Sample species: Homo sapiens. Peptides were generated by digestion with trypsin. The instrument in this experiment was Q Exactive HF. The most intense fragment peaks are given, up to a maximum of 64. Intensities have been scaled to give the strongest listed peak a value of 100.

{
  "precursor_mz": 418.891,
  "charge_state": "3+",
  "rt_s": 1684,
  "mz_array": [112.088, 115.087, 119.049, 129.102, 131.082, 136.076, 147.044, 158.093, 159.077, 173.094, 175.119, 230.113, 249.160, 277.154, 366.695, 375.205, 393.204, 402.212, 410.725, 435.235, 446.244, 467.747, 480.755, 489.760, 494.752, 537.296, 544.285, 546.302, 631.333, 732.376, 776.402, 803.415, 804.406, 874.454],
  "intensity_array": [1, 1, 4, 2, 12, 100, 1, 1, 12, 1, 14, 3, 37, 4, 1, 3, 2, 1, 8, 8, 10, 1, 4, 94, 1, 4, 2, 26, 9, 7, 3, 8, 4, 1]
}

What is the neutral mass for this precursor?
It is 1253.651 Da, since (m/z − 1.00728) × 3 gives that value.

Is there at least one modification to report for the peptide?
No modifications to list.

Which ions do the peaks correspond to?
175.119: y1+ +R; 435.235: y3+ +PY; 375.205: y6++ +TGR; 446.244: y8++ +AA; 489.760: y9++ +S; 546.302: y10++ +L; 277.154: b2+ +YL; 158.093: y1-NH3+; 631.333: y5-NH3+; 732.376: y6-NH3+; 366.695: y6-NH3++; 874.454: y8-NH3+; 480.755: y9-H2O++; 537.296: y10-H2O++; 249.160: a2+; 131.082: int. SA-CO; 159.077: int. SA; 173.094: int. AT; 230.113: int. SAA; 112.088: imm. R-NH3; 136.076: imm. Y

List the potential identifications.
1) YLSAATGRPYR (confidence 0.99)

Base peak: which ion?
Ion imm. Y is the peak at m/z 136.076: the immonium ion of tyrosine.

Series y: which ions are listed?
y1, y3, y6, y8, y9 and y10.

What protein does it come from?
Protein FMC1 homolog (FMC1, Q96HJ9), residues 20 to 30.